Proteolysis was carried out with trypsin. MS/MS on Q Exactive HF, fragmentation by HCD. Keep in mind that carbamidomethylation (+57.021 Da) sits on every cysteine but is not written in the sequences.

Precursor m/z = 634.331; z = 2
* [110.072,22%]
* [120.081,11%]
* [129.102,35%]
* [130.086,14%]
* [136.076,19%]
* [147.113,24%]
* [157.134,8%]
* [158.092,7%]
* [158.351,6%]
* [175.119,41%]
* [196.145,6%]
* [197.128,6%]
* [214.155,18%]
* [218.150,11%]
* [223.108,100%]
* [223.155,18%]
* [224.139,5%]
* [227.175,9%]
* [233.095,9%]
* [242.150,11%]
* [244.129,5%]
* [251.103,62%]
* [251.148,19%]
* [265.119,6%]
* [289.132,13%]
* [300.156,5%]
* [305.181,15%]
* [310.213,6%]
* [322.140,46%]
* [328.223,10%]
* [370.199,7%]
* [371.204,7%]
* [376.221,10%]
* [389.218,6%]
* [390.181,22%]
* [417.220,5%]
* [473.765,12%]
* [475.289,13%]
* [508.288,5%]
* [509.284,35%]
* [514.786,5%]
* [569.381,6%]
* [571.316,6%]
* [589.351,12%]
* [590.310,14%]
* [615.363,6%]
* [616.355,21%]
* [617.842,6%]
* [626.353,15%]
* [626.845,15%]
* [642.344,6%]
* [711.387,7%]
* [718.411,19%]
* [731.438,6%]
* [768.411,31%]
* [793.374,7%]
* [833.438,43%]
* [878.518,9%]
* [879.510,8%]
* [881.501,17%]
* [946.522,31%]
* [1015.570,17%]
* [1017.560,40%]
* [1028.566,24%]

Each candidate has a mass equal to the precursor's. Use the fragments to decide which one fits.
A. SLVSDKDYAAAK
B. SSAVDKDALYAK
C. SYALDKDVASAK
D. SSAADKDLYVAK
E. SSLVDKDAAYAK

C

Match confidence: 99%
Annotated peaks: 147.113 -> y1, 218.150 -> y2, 305.181 -> y3, 376.221 -> y4, 475.289 -> y5, 590.310 -> y6, 718.411 -> y7, 833.438 -> y8, 417.220 -> y8++, 946.522 -> y9, 473.765 -> y9++, 1017.560 -> y10, 509.284 -> y10++, 251.103 -> b2, 322.140 -> b3, 793.374 -> b7, 129.102 -> y1-H2O, 130.086 -> y1-NH3, 233.095 -> b2-H2O, 223.108 -> a2, 244.129 -> internal DK, 300.156 -> internal ALD, 136.076 -> Imm-Y